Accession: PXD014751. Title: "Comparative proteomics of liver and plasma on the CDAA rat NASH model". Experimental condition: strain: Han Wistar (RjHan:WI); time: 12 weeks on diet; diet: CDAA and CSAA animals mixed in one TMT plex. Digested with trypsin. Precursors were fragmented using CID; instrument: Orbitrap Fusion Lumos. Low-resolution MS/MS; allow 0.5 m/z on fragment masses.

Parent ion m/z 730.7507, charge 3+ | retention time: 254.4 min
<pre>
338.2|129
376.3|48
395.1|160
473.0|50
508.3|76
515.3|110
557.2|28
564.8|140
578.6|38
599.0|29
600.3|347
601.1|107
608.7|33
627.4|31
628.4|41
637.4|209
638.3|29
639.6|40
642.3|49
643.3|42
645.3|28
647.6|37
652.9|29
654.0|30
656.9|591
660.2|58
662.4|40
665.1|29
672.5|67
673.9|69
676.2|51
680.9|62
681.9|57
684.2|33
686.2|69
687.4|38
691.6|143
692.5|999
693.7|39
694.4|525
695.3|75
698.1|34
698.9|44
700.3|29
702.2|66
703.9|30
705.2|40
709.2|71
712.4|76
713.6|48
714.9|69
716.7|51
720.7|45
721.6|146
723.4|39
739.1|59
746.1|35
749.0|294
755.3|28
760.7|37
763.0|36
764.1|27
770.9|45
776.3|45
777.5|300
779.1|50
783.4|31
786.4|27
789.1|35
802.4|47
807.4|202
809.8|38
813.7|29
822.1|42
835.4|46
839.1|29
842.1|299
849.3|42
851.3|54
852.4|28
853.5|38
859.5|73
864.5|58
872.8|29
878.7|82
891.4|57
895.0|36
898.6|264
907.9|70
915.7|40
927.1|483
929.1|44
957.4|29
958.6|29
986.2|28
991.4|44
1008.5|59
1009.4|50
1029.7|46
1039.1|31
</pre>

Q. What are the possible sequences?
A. [TMT6plex]-SGLPNFLAVALALGELGYR, probability 99%

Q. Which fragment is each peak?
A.
mz,ion
338.2,y2
395.1,y3
508.3,y4
515.3,b8^2
564.8,b9^2
600.3,b10^2
637.4,y5
638.3,y5 13C
656.9,b11^2
692.5,b12^2
694.4,y6
695.3,y6 13C
749.0,b13^2
777.5,b14^2
807.4,y7
842.1,b15^2
878.7,y8
898.6,b16^2
927.1,b17^2
958.6,b7